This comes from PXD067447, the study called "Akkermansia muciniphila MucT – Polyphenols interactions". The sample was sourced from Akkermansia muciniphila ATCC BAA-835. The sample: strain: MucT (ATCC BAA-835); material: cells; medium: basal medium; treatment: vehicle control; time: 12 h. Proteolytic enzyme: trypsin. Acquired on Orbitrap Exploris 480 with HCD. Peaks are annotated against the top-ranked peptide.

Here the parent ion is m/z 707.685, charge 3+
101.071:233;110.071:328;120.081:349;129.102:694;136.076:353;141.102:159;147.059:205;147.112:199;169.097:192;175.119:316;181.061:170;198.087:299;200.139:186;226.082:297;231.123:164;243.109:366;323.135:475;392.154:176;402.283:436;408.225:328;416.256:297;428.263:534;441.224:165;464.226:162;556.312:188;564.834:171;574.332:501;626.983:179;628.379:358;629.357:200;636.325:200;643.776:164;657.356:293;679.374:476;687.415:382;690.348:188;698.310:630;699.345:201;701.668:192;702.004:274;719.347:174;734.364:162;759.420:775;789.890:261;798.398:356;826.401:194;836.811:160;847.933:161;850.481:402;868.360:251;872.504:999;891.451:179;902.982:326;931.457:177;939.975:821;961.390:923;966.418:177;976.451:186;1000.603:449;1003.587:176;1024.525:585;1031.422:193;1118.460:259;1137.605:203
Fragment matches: 147.112 = y1 +K, 402.283 = y3 +VR, 574.332 = y5 +GD, 687.415 = y6 +L, 850.481 = y7 +Y, 1024.525 = y8 +C[Propionamide], 1137.605 = y9 +I, 734.364 = y12(2+) +NSE, 798.398 = y13(2+) +Q, 847.933 = y14(2+) +V, 891.451 = y15(2+) +S, 939.975 = y16(2+) +P, 626.983 = y16(3+), 243.109 = b2 +QN, 129.102 = y1-H2O, 789.890 = y13-NH3(2+), 931.457 = y16-NH3(2+), 226.082 = b2-NH3, 323.135 = b3-NH3, 101.071 = a1, 702.004 = parent-NH3(3+), 136.076 = imm Y
Candidate peptides:
1) QNPSVQNSEIC[Propionamide]YLGDVRK [high, 90%]
Theoretical neutral mass: 2120.0321 Da; From protein: site-specific DNA-methyltransferase (cytosine-N(4)-specific) (Amuc_0325, B2UMV9); Protein positions: 232-249; Taxon: Akkermansia muciniphila; Observed mass: 2120.033 Da